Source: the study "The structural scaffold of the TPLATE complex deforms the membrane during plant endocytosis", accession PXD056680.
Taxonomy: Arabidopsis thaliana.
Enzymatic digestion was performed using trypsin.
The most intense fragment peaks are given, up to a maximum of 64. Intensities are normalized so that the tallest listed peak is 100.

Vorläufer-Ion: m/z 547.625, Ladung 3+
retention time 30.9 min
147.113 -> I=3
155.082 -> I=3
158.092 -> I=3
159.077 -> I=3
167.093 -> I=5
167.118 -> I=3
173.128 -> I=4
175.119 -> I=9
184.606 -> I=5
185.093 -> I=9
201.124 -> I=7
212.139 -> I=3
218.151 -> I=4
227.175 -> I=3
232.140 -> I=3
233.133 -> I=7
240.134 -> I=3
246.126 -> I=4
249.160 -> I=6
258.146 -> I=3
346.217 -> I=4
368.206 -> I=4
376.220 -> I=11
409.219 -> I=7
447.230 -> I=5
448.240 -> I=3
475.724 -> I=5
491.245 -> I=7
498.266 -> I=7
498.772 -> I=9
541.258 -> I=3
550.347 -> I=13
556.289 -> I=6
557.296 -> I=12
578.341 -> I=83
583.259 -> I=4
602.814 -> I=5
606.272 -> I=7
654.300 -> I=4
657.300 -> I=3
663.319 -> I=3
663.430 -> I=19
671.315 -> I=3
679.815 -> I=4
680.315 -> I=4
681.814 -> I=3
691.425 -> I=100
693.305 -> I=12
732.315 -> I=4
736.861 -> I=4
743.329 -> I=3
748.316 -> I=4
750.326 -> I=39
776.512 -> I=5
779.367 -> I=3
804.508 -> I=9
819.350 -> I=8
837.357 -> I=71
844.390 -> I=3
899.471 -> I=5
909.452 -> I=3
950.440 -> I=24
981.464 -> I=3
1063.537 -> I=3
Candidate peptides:
- (cam)-RGPPLIISGSDDGTAK - fair
Observed mass: 1639.853 Da
Marked peaks:
147.113  y_1
218.151  y_2
376.220  y_4
491.245  y_5
246.126  y_5 2+
606.272  y_6
693.305  y_7
750.326  y_8
837.357  y_9
950.440  y_10
475.724  y_10 2+
1063.537  y_11
368.206  b_3
184.606  b_3 2+
233.133  b_4 2+
578.341  b_5
691.425  b_6
346.217  b_6 2+
804.508  b_7
201.124  y_2-NH3
732.315  y_8-H2O
819.350  y_9-H2O
550.347  a_5
663.430  a_6
776.512  a_7
155.082  GP internal
159.077  GT internal
227.175  LI internal
240.134  ISG-H2O internal
258.146  ISG internal